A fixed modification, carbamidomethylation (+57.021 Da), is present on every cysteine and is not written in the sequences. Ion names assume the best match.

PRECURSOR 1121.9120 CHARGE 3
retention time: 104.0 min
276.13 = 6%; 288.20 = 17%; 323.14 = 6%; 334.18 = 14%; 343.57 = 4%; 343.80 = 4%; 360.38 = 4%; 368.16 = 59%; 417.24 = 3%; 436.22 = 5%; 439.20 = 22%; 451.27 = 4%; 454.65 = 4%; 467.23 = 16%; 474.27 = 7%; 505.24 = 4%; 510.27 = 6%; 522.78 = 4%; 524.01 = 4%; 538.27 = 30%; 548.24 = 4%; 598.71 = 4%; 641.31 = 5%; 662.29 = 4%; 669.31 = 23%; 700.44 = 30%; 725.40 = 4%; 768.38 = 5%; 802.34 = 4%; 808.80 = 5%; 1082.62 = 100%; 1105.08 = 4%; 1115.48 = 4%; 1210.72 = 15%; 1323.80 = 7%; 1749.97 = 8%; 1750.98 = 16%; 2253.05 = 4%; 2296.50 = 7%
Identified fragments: 288.20 y2 +IR, 417.24 y3 +E, 474.27 y4 +G, 700.44 y6 +LL, 1082.62 y10, 1210.72 y11 +K, 1323.80 y12 +L, 1749.97 y16, 368.16 b3 +GFY, 467.23 b4 +V, 538.27 b5 +A, 669.31 b6 +M, 768.38 b7 +V, 510.27 a5, 641.31 a6, 334.18 int. YVA, 1750.98 y16 iso1
Match: GFYVAMVSTTVETNNPEAELKPGLDLLGEIR
Chance of being right: 90%
Mods: none
Molecular formula: C149H239N37O49S
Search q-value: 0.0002
Order not fixed by the main ion series: G1-Y3, S8-N15, P16-E19, P22-D25, I30-R31

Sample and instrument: The peptides result from digestion with trypsin. Measurements were performed with Q Exactive as the instrument.